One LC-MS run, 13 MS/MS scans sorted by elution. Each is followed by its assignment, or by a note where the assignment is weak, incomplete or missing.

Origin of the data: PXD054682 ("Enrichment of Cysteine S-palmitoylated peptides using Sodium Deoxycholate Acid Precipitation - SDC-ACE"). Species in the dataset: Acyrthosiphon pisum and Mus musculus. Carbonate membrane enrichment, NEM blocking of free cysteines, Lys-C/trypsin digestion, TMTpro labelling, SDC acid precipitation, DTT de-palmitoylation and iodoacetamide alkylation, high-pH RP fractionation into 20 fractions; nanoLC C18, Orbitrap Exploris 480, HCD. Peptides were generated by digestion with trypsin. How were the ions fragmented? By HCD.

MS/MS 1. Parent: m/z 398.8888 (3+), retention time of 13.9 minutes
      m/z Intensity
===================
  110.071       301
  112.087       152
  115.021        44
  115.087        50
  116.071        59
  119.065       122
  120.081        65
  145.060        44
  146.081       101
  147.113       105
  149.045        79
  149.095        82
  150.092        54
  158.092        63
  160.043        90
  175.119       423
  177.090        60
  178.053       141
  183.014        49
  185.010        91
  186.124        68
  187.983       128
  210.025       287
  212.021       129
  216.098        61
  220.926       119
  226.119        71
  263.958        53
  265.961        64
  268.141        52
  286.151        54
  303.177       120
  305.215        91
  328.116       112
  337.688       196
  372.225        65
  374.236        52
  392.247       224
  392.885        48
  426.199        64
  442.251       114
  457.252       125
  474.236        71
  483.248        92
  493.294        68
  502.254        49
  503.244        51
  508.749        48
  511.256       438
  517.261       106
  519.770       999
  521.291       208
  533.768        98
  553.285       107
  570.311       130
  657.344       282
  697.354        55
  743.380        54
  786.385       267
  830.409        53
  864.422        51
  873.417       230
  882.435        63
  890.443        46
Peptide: [TMTpro]-SESQRQR, 0.75
Observed mass: 1193.645 Da
Fragment matches: 112.087 immonium R-NH3; 158.092 y1-NH3; 175.119 y1; 286.151 y2-NH3; 303.177 y2; 305.215 cleaved tag; 337.688 y5++; 392.247 b1; 392.885 precursor-H2O+++; 442.251 y3-NH3; 493.294 a2; 521.291 b2; 570.311 y4-NH3; 657.344 y5-NH3; 786.385 y6-NH3

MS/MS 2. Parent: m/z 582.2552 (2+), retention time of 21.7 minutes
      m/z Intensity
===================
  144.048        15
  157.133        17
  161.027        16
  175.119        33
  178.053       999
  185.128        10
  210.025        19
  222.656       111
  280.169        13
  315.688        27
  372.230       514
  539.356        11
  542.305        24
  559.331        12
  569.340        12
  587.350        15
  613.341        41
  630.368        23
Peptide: no peptide assigned
Observed mass: 1162.496 Da

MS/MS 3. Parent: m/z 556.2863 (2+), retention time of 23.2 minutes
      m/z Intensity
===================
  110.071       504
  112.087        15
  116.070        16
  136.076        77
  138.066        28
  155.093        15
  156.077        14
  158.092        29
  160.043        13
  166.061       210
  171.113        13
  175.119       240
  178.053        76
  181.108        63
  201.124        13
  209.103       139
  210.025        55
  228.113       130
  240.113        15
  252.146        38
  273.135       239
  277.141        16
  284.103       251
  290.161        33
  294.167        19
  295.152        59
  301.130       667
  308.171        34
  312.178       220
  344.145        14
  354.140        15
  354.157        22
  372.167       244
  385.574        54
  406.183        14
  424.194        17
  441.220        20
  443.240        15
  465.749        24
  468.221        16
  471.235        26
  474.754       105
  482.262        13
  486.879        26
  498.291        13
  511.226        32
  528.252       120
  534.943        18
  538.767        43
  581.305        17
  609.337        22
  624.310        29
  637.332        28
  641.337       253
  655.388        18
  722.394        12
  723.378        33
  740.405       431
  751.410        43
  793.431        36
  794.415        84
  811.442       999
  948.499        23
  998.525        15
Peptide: no peptide assigned
Observed mass: 1110.558 Da

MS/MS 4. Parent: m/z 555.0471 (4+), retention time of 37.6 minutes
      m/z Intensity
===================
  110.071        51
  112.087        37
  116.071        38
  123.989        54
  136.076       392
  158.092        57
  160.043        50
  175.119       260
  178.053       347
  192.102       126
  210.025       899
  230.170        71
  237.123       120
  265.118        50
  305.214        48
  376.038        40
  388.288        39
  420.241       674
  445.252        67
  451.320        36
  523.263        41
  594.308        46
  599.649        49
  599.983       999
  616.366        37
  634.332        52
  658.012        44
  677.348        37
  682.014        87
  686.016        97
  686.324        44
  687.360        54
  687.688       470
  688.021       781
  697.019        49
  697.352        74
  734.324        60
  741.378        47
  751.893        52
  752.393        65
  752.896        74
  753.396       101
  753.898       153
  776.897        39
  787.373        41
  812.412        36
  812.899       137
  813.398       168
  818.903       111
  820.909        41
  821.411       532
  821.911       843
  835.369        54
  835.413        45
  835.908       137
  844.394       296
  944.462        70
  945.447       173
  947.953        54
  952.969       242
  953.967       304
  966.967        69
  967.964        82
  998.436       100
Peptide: [TMTpro]-DPNK[TMTpro]RYTC[Carbamidomethyl]EQAAR, 0.90
Elemental formula: C81[13C]14H155N25[15N]4O29S | Protein: Calcium/calmodulin-dependent protein kinase type 1D (Camk1d, Q8BW96) | Position in protein: 263-275 | Observed mass: 2216.159 Da
Fragment matches: 112.087 immonium R-NH3; 136.076 immonium Y; 158.092 y1-NH3; 175.119 y1; 305.214 cleaved tag; 420.241 b1; 445.252 y4; 599.983 y12+++; 634.332 b10+++; 658.012 b11+++; 734.324 y6; 835.369 y7; 998.436 y8

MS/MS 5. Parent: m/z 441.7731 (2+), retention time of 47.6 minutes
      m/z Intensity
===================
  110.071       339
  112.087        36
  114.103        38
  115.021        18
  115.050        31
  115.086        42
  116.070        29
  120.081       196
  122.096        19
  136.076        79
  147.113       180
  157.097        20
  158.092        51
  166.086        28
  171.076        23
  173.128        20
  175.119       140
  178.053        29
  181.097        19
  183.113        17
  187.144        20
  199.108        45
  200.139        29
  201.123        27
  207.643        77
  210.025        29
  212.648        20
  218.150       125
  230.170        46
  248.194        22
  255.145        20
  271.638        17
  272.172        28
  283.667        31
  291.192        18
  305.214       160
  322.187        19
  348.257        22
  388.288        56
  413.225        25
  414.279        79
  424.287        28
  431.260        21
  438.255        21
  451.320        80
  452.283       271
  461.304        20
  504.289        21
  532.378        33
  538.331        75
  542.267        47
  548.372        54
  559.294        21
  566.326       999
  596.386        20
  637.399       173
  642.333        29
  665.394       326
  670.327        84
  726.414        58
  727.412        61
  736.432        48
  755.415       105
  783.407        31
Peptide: unknown
Observed mass: 881.532 Da

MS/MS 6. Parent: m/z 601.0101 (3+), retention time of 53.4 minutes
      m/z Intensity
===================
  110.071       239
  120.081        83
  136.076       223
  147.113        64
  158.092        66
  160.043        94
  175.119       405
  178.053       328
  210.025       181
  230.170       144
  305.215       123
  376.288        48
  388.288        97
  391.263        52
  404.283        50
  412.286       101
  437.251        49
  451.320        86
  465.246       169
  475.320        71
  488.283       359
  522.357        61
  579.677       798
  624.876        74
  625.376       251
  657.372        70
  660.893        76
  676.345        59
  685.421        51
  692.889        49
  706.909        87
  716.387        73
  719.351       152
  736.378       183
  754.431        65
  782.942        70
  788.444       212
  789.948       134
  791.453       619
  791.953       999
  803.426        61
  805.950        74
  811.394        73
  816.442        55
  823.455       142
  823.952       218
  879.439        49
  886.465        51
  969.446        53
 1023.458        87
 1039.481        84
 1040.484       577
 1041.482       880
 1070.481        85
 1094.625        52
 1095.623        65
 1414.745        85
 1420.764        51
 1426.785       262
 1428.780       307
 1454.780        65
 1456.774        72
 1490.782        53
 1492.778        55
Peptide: [TMTpro]-NK[TMTpro]M[Oxidation]SLDAIER, 0.90
Elemental formula: C64[13C]14H135N17[15N]4O24S | Protein: Carnitine O-palmitoyltransferase 1, muscle isoform (Cpt1b, Q924X2) | Position in protein: 405-414 | Observed mass: 1800.008 Da
Fragment matches: 158.092 y1-NH3; 175.119 y1; 305.215 cleaved tag; 391.263 a1; 488.283 y4; 579.677 precursor-CH4SO+++; 657.372 b6++; 692.889 b7++; 716.387 y6; 803.426 y7; 886.465 y8-CH4SO

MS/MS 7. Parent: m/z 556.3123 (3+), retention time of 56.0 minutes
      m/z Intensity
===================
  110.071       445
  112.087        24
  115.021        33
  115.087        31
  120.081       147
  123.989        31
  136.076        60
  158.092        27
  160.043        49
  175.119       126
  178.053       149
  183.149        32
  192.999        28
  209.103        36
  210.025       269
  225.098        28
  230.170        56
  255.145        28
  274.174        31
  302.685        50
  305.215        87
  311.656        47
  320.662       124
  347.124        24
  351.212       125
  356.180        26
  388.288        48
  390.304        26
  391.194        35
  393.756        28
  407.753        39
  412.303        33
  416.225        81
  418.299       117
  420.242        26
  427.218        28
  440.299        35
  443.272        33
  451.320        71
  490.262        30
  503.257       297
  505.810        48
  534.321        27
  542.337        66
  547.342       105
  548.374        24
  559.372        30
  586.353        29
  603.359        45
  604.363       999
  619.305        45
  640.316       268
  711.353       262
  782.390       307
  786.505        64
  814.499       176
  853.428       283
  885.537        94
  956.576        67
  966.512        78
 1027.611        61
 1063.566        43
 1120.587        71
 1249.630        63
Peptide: [TMTpro]-LEGPLAAAHSSGPR, 0.99
Elemental formula: C66[13C]7H120N20[15N]2O22 | Protein: Aspartate dehydrogenase domain-containing protein (Aspdh, Q9DCQ2) | Position in protein: 163-176 | Observed mass: 1665.915 Da
Fragment matches: 110.071 immonium H; 112.087 immonium R-NH3; 158.092 y1-NH3; 175.119 y1; 209.103 internal AH; 225.098 internal HS; 255.145 y2-NH3; 305.215 cleaved tag; 311.656 y6-H2O++; 320.662 y6++; 356.180 y7++; 390.304 a1; 416.225 y4; 418.299 b1; 427.218 y9++; 503.257 y5; 547.342 b2; 586.353 b3-H2O; 604.363 b3; 640.316 y6; 711.353 y7; 782.390 y8; 786.505 a5; 814.499 b5; 853.428 y9; 885.537 b6; 956.576 b7; 966.512 y10; 1027.611 b8; 1063.566 y11; 1120.587 y12; 1249.630 y13

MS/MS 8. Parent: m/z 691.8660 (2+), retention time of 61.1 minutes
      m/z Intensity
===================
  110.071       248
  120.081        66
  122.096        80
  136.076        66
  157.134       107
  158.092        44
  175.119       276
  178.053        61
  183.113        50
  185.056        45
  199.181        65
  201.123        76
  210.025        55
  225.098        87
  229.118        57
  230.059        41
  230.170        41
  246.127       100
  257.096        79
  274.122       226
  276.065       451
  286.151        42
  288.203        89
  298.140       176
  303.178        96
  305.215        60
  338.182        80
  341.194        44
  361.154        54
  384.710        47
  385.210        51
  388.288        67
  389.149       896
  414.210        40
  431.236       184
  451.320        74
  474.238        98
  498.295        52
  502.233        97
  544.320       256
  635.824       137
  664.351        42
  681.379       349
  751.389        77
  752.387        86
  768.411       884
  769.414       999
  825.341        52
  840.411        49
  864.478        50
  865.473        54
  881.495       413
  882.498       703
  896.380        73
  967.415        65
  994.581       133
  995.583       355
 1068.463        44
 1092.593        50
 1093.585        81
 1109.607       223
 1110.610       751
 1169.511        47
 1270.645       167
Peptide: no peptide assigned
Observed mass: 1381.717 Da

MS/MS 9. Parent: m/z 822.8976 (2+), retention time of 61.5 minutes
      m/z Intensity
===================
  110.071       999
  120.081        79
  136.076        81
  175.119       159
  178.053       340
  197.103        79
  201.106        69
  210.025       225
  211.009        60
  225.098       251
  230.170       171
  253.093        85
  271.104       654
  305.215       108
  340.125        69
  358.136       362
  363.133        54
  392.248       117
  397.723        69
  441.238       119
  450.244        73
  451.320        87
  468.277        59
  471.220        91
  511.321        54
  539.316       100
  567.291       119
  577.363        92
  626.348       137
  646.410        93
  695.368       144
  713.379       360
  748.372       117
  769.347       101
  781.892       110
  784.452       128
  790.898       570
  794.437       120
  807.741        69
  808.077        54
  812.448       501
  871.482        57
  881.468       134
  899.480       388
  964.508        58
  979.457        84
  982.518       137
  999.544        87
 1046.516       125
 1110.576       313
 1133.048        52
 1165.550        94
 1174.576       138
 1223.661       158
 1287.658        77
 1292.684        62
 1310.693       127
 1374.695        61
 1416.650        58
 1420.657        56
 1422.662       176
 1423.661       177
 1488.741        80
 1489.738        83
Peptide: [TMTpro]-SFSSVSM[Oxidation]QLSHD, 0.99
Elemental formula: C63[13C]7H110N16[15N]2O25S | Protein: Caveolin-2 (Cav2, Q9WVC3) | Position in protein: 151-162 | Observed mass: 1643.781 Da
Fragment matches: 110.071 immonium H; 120.081 immonium F; 197.103 internal SH-CO; 225.098 internal SH; 253.093 y2-H2O; 271.104 y2; 305.215 cleaved tag; 340.125 y3-H2O; 358.136 y3; 363.133 internal SM[Oxidation]Q; 392.248 b1; 471.220 y4; 511.321 a2; 539.316 b2; 626.348 b3; 695.368 b4-H2O; 713.379 b4; 769.347 y7-CH4SO; 784.452 a5; 790.898 precursor-CH4SO++; 794.437 b5-H2O; 812.448 b5; 871.482 a6; 881.468 b6-H2O; 899.480 b6; 982.518 b7-CH4SO; 1046.516 b7; 1110.576 b8-CH4SO; 1174.576 b8; 1223.661 b9-CH4SO; 1287.658 b9; 1310.693 b10-CH4SO; 1374.695 b10

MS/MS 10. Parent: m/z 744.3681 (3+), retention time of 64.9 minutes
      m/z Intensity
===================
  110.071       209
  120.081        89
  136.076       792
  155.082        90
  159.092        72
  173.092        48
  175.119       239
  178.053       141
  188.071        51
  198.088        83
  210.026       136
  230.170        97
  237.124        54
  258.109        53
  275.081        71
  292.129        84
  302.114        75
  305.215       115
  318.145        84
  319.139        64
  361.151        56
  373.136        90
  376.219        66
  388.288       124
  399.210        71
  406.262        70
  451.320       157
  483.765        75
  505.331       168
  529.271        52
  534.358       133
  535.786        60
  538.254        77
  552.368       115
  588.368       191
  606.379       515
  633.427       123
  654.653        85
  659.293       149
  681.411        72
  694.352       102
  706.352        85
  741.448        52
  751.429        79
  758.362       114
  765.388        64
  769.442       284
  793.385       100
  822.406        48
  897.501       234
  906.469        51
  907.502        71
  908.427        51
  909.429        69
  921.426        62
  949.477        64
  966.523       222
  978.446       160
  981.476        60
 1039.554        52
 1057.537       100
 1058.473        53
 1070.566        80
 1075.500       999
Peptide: [TMTpro]-TVTYQC[Carbamidomethyl]VPGYVMESHR, 0.99
Elemental formula: C91[13C]7H152N24[15N]2O29S2 | Protein: CUB and Sushi multiple domains 2 (Csmd2, V9GX34) | Position in protein: 3097-3112 | Observed mass: 2230.082 Da
Fragment matches: 110.071 immonium H; 136.076 immonium Y; 155.082 internal PG; 175.119 y1; 292.129 internal YQ; 305.215 cleaved tag; 318.145 internal PGY; 399.210 y3; 406.262 b1; 505.331 b2; 538.254 y9++; 588.368 b3-H2O; 606.379 b3; 659.293 y5; 741.448 a4; 751.429 b4-H2O; 758.362 y6; 769.442 b4; 897.501 b5; 921.426 y7; 978.446 y8; 1057.537 b6; 1058.473 y9-NH3; 1075.500 y9

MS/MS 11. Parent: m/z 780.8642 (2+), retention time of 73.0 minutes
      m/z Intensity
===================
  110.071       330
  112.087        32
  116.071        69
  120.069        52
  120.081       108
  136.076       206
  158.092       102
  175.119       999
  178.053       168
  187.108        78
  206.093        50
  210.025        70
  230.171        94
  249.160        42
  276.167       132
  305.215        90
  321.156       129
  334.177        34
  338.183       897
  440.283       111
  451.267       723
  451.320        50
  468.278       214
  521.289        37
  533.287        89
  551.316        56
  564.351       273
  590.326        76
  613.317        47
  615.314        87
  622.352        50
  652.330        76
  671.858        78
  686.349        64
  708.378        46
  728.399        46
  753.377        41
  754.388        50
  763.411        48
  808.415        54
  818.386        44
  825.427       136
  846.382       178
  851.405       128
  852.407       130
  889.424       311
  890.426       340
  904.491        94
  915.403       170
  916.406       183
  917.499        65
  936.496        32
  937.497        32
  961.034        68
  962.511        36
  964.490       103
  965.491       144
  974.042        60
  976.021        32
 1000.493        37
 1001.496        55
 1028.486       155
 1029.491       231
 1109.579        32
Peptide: no confident match
Observed mass: 1559.714 Da

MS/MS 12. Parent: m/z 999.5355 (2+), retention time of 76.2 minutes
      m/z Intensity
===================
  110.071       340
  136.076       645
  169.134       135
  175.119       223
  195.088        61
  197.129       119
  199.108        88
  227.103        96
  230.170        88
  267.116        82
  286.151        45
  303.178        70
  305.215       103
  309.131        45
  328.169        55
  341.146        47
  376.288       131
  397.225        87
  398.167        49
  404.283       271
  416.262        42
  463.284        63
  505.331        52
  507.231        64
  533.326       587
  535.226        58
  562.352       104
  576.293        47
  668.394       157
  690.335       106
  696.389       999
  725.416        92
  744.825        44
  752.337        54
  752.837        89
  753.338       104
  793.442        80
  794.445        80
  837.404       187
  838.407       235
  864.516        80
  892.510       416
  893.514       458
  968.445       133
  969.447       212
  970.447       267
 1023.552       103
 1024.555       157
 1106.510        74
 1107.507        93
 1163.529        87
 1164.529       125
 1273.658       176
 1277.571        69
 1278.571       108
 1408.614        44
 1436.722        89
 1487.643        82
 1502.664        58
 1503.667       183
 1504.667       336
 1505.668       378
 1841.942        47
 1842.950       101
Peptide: [TMTpro]-SAVYPTSAVQMEAALR, 0.90
Elemental formula: C81[13C]7H145N21[15N]2O27S | Protein: Mitochondrial peptide methionine sulfoxide reductase (Msra, Q9D6Y7) | Position in protein: 157-172 | Observed mass: 1997.056 Da
Fragment matches: 136.076 immonium Y; 175.119 y1; 305.215 cleaved tag; 463.284 b2; 562.352 b3; 725.416 b4; 1273.658 y12; 1436.722 y13

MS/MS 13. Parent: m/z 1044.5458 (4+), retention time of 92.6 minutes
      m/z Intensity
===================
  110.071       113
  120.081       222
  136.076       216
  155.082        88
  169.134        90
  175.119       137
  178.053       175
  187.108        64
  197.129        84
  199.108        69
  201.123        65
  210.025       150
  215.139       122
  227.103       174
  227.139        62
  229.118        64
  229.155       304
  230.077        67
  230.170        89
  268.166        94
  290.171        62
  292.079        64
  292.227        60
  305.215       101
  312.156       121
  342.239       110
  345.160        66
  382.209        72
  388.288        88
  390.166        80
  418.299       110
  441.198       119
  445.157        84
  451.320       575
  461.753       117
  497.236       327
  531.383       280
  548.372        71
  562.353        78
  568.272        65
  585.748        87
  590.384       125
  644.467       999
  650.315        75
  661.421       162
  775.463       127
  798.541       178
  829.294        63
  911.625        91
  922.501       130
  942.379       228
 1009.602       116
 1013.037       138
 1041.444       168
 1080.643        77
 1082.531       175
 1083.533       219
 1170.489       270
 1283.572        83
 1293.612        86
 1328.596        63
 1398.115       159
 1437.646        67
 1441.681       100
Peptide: unassigned
Observed mass: 4174.154 Da